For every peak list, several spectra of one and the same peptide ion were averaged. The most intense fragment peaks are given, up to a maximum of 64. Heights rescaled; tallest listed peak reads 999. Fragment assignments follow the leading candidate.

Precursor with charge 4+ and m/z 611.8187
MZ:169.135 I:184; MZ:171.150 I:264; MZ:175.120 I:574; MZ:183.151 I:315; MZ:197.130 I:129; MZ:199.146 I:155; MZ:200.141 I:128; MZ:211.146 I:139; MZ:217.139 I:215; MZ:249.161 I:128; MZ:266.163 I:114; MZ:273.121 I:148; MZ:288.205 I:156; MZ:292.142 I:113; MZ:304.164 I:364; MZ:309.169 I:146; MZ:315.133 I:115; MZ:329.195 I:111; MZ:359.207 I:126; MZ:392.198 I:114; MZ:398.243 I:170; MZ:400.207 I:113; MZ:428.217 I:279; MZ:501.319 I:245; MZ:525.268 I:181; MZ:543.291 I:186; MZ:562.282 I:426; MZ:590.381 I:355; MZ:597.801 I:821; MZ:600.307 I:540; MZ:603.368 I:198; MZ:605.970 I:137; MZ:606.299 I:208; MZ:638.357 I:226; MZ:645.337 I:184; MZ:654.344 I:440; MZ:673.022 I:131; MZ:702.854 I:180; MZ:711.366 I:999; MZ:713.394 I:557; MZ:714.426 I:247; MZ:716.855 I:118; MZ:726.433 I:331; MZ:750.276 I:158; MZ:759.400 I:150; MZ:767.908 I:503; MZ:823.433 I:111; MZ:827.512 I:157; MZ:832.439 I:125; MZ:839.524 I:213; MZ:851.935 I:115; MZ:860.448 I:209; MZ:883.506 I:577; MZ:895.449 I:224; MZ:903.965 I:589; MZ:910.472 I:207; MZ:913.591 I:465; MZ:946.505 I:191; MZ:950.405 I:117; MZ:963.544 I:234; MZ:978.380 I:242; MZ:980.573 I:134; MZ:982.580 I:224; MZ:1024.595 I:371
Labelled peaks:
y1 +R	175.120
y2 +E	304.164
y5^2 +RKE	359.207
y6 +D	832.439
y9^2 +GSF	562.282
y10^2 +A	597.801
y11^2 +L	654.344
y12^2 +N	711.366
y13^2 +L	767.908
y15^2 +GQ	860.448
y16^2 +S	903.965
y18^3 +PI	673.022
b4	428.217
b5 +P	525.268
b6 +I	638.357
b9 +SGQ	910.472
y4-H2O	543.291
y11-H2O^2	645.337
y12-NH3^2	702.854
y13-NH3^2	759.400
y15-NH3^2	851.935
y16-NH3^2	895.449
internal PI-CO	183.151
internal PI	211.146
internal SGQ	273.121
internal QGE	315.133
Assignment: IQGEPISGQLNLAGSFDRKEER - 0.99
Chemical formula: C104H170N32O36; Theoretical neutral mass: 2443.2455 Da; Intensity explained: 49%; Bonds covered: 13 of 21; Residues the ladder does not order: I1-E4, G8-Q9, G14-F16, R18-E20

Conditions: The sample comes from Escherichia coli. The data were collected using HCD fragmentation.